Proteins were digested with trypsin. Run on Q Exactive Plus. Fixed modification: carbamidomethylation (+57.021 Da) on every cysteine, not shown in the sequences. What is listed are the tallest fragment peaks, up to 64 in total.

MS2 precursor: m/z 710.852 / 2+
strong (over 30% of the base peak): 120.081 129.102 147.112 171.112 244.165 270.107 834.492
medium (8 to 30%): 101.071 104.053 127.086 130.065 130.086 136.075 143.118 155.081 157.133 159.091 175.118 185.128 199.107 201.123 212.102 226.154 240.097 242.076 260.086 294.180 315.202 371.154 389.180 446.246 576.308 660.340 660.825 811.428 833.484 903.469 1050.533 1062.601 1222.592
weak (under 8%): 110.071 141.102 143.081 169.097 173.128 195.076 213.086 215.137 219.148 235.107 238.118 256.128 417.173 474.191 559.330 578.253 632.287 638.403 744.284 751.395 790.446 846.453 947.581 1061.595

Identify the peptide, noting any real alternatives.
{"TPGDFGWTLMAPK": "99%"}

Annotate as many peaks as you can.
147.112 [y_1]; 244.165 [y_2]; 315.202 [y_3]; 446.246 [y_4]; 559.330 [y_5]; 846.453 [y_7]; 903.469 [y_8]; 1050.533 [y_9]; 1222.592 [y_11]; 199.107 [b_2]; 256.128 [b_3]; 371.154 [b_4]; 129.102 [y_1-H2O]; 130.086 [y_1-NH3]; 226.154 [y_2-H2O]; 238.118 [b_3-H2O]; 171.112 [a_2]; 127.086 [internal PG-CO]; 141.102 [internal AP-CO]; 155.081 [internal PG]; 169.097 [internal AP]; 215.137 [internal TL]; 270.107 [internal PGD]; 417.173 [internal PGDF]; 104.053 [M immonium]; 120.081 [F immonium]; 159.091 [W immonium]

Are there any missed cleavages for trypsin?
No, none.

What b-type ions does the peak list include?
b2, b3 and b4.

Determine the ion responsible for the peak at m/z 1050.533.
The ion at m/z 1050.533 is y_9, corresponding to the last 9 residues (FGWTLMAPK), charge 1+.

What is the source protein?
Protein fucoxanthin chlorophyll a/c protein (Lhcr14, B7G503), residues 146 to 158.